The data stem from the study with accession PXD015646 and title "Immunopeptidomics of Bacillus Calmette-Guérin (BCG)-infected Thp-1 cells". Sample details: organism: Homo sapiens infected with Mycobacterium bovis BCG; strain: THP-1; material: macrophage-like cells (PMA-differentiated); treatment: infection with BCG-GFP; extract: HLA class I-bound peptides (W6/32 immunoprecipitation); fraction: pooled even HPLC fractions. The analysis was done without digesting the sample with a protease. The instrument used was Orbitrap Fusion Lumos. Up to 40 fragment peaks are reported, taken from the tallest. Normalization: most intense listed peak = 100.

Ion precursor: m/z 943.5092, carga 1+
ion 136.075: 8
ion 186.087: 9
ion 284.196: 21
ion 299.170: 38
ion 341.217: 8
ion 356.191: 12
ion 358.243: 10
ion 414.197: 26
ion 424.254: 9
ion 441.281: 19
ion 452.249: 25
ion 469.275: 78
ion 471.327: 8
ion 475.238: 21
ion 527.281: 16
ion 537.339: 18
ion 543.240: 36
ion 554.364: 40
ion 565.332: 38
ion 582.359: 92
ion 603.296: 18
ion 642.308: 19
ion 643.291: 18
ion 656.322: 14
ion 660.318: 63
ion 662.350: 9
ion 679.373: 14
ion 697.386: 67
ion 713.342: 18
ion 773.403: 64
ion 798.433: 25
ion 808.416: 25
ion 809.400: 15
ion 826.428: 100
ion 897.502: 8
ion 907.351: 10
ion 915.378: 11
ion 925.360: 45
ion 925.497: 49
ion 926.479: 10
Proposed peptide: GLIGQLDEV (secure)
Modified residues: none
Chemical formula: C41H70N10O15
Monoisotopic mass: 942.5022 Da
Precursor error: -0.3 ppm
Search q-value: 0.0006
Protein match: BAG family molecular chaperone regulator 5 (BAG5, Q9UL15)
Residues: 312-320
Observed mass: 942.502 Da
Annotated peaks: y4 475.24, y5 603.30, y6 660.32, y7 773.40, b3 284.20, b4 341.22, b5 469.28, b6 582.36, b7 697.39, b8 826.43, y6-18 642.31, y6-17 643.29, b5-17 452.25, b6-17 565.33, b7-18 679.37, b8-18 808.42, b8-17 809.40, a5 441.28, a6 554.36, a8 798.43, prec-18 925.50, prec-17 926.48, internal-GQ 186.09, internal-IGQ 299.17, internal-GQLD 414.20